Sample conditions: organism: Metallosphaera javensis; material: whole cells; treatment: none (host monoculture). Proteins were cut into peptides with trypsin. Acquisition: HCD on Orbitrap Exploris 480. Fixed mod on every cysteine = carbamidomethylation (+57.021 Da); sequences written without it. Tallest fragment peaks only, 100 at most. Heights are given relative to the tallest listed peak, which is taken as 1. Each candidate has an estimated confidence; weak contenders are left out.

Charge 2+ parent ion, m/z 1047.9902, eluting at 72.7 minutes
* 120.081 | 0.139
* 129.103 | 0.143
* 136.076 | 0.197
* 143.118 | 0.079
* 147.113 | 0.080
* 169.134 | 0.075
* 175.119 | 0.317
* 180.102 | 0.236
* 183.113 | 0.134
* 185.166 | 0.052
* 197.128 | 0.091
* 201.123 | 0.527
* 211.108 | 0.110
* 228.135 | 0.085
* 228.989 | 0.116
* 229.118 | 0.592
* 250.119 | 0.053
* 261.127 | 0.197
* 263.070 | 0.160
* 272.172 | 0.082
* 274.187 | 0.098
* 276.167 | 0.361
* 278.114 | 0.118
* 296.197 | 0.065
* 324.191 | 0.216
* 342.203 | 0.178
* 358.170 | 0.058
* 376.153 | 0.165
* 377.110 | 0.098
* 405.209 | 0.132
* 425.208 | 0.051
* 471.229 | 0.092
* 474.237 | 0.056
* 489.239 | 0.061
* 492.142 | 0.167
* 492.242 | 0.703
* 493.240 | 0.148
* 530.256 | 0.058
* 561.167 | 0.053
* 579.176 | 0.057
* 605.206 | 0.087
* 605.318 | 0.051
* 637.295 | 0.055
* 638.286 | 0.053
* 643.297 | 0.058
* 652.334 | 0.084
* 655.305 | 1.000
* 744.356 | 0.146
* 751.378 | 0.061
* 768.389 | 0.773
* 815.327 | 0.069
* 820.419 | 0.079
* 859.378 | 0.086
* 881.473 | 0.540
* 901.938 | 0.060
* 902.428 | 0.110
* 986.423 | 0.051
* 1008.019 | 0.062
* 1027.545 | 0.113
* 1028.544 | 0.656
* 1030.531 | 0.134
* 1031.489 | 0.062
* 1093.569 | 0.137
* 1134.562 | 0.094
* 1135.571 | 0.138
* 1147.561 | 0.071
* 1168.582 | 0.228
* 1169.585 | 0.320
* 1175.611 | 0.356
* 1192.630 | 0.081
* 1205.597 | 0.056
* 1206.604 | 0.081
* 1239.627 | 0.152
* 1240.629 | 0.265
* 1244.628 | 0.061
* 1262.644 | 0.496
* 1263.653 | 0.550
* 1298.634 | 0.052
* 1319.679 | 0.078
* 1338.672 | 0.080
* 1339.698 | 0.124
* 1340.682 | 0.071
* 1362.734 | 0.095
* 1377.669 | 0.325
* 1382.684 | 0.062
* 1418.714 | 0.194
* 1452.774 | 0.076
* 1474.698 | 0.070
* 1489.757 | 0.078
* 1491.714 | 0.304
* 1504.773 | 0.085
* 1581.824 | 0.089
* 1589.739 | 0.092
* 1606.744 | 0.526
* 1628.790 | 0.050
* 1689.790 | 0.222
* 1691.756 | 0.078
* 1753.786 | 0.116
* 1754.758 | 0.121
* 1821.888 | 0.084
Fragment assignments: 120.081 is imm(F) | 136.076 is imm(Y) | 175.119 is y1 | 201.123 is a2 | 211.108 is b2-H2O | 229.118 is b2 | 261.127 is int. IM[Oxidation] | 263.070 is int. M[Oxidation]D | 276.167 is y2 | 324.191 is b3-H2O | 342.203 is b3 | 376.153 is int. IM[Oxidation]D | 405.209 is y3 | 471.229 is b4-H2O | 489.239 is b4 | 492.142 is int. M[Oxidation]DND | 492.242 is y4 | 637.295 is y5-H2O | 655.305 is y5 | 768.389 is y6 | 815.327 is b7-H2O | 881.473 is y7 | 1028.544 is y8 | 1175.611 is y9 | 1244.628 is y10-H2O | 1262.644 is y10 | 1263.653 is y10 iso1 | 1377.669 is y11 | 1474.698 is y12-NH3 | 1491.714 is y12 | 1606.744 is y13 | 1753.786 is y14
Possible sequences:
- Q[Deamidated]VIM[Oxidation]DNDSFFLLYSETR - very strong, 99%
Modified residues: deamidation on Q1 and oxidation on M4
Calculated monoisotopic mass: 2093.9616 Da
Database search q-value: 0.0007